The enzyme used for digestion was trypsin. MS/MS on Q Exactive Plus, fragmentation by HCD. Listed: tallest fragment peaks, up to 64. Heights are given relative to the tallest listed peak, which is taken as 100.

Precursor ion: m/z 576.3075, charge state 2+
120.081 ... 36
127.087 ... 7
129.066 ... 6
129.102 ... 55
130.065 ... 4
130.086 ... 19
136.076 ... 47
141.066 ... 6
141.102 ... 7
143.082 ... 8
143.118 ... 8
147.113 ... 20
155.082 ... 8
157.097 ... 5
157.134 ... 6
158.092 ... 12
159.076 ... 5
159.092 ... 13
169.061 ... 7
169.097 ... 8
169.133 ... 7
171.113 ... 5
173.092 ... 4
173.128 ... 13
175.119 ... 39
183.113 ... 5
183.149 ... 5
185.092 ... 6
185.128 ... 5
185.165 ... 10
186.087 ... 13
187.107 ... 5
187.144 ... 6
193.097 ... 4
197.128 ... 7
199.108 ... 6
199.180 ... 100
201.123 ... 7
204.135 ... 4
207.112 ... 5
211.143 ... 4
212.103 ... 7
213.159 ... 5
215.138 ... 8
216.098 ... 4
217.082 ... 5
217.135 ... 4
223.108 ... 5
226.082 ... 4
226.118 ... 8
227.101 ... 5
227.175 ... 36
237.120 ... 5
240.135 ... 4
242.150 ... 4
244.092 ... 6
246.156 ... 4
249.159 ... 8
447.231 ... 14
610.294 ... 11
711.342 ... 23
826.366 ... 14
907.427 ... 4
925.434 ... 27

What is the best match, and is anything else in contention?
IIVDTYGGSAR
Match probability: 0.99

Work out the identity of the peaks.
199.180 a2
136.076 imm. Y
175.119 y1
227.175 b2
925.434 y9
711.342 y7
447.231 y5
826.366 y8
158.092 y1-NH3
610.294 y6
185.165 IV-CO internal
141.066 SA-H2O internal
213.159 IV internal
159.076 SA internal
217.082 DT internal
907.427 y9-H2O
246.156 y2
216.098 GSA internal

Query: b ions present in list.
b2.

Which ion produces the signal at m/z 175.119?
m/z 175.119 is identified as y1, representing the last residue (R), charge 1+.

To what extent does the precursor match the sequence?
Since the calculated m/z is 576.3064, the error works out to +1.9 ppm.